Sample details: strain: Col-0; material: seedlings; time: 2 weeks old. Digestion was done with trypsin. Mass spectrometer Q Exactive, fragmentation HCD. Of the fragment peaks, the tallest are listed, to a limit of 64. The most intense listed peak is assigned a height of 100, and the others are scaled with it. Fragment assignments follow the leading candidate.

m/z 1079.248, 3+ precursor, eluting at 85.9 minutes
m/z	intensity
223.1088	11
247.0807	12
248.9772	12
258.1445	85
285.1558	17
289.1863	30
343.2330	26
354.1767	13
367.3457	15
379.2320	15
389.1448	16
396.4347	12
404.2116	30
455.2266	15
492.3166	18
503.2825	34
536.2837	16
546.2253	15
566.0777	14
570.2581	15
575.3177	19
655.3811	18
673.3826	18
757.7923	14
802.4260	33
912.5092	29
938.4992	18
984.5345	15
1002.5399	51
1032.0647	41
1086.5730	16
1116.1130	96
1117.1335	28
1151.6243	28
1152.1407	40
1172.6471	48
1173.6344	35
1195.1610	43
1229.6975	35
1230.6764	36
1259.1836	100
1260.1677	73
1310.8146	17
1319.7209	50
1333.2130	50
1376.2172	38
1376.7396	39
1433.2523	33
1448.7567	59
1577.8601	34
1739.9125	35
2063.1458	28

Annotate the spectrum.
y3 (289.1863); y4 (404.2116); y5 (503.2825); y7 (673.3826); y8 (802.4260); y10 (1002.5399); y12 (1172.6471); y13 (1319.7209); y14 (1448.7567); y16 (1739.9125); y19 (2063.1458); y19++ (1032.0647); y21++ (1116.1130); y22++ (1151.6243); y23++ (1195.1610); y24++ (1230.6764); y25++ (1259.1836); y27++ (1376.2172); y28++ (1433.2523); b3 (258.1445); y7-H2O (655.3811); y10-H2O (984.5345); int(GIN) (285.1558); int(PAPL) (379.2320); int(PAPLL) (492.3166)

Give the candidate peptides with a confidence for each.
SIGINSFGASAPAPLLYKEFGITVEAVVDAAK [99%]

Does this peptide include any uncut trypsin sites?
It contains 1, located after K18.

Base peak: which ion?
The ion at m/z 1259.1836 is y25++, corresponding to the last 25 residues (GASAPAPLLYKEFGITVEAVVDAAK), charge 2+.

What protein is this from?
Transketolase-1, chloroplastic (TKL-1, Q8RWV0), residues 707 to 738 (shared; other genes: 1).

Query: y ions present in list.
y3, y4, y5, y7, y8, y10, y12, y13, y14, y16, y19, y21, y22, y23, y24, y25, y27 and y28.